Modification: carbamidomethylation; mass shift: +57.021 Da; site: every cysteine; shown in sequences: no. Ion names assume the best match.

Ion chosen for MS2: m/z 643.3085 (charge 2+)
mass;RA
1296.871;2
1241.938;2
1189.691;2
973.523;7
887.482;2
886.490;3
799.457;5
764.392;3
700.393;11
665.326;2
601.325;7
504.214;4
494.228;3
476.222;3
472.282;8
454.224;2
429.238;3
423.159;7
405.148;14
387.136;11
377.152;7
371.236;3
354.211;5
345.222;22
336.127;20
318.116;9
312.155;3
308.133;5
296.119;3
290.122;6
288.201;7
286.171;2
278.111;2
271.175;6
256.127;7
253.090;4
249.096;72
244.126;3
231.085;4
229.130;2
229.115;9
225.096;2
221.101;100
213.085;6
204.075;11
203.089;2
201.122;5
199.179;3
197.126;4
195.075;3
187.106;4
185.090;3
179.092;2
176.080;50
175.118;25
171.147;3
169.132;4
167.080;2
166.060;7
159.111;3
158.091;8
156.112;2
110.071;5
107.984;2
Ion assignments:
175.118	y(1)
288.201	y(2)
665.326	y(5)
764.392	y(6)
249.096	b(2)
336.127	b(3)
423.159	b(4)
158.091	y(1)-NH3
271.175	y(2)-NH3
371.236	y(3)-CH4SO
472.282	y(4)-CH4SO
601.325	y(5)-CH4SO
700.393	y(6)-CH4SO
799.457	y(7)-CH4SO
886.490	y(8)-CH4SO
973.523	y(9)-CH4SO
231.085	b(2)-H2O
318.116	b(3)-H2O
405.148	b(4)-H2O
504.214	b(5)-H2O
221.101	a(2)
308.133	a(3)
159.111	int SV-CO
187.106	int SV
201.122	int VE-CO
225.096	int HS
229.115	int VE
110.071	imm(H)
Peptide: (-17.03)-QHSSVVETM(+15.99)LR
Estimated probability: 99%
Alternatives: none
Calculated monoisotopic mass: 1284.6132 Da | Matched intensity: 64% | Bond coverage: 7 of 10 | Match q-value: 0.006 | Residues whose order the peaks leave open: Q1-H2, E7-M9

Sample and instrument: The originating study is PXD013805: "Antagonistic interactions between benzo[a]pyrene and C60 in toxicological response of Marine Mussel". Source organism: Mytilus galloprovincialis. Sample details: material: digestive gland. The peptides result from digestion with trypsin. The instrument in this experiment was LTQ Orbitrap Velos.